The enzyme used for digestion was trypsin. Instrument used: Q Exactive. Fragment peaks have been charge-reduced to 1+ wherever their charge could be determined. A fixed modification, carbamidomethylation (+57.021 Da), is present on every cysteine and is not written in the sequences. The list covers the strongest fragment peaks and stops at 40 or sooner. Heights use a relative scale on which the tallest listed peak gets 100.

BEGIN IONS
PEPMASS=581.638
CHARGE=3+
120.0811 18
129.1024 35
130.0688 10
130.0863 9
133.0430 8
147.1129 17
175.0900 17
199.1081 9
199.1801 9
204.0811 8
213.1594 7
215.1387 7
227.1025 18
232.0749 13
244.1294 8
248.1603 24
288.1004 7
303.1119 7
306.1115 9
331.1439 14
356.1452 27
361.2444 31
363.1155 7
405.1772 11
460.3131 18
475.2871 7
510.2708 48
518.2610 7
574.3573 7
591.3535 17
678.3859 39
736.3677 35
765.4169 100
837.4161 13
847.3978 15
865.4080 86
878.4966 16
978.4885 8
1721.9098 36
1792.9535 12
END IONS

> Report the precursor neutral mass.
1741.892 Da, from (m/z − 1.00728) × 3.

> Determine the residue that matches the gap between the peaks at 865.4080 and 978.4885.
That is a gap of 113.0805, so it matches leucine or isoleucine (L/I) (residue mass 113.0841).

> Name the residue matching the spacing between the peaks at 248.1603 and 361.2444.
With a residue mass of 113.0841, leucine or isoleucine (L/I) matches the gap of 113.0841.

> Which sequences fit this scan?
KSFFPEEISSMVLTK (99%)

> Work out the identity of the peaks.
147.1129 y1, 248.1603 y2, 361.2444 y3, 460.3131 y4, 591.3535 y5, 678.3859 y6, 765.4169 y7, 878.4966 y8, 510.2708 b4, 736.3677 b6, 865.4080 b7, 978.4885 b8, 129.1024 y1-H2O, 130.0863 y1-NH3, 199.1081 b2-NH3, 847.3978 b7-H2O, 837.4161 a7, 213.1594 int. VL, 215.1387 int. LT, 227.1025 int. PE, 288.1004 int. SSM-H2O, 306.1115 int. SSM, 356.1452 int. PEE, 405.1772 int. SSMV, 120.0811 Imm-F

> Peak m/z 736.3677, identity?
m/z 736.3677: b6, the first 6 residues (KSFFPE), charge 1+.

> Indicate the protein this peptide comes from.
Uncharacterized protein (NEMVEDRAFT_v1g189485, A7SG65), residues 112 to 126.

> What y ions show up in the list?
y1, y2, y3, y4, y5, y6, y7 and y8.

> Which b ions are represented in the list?
b4, b6, b7 and b8.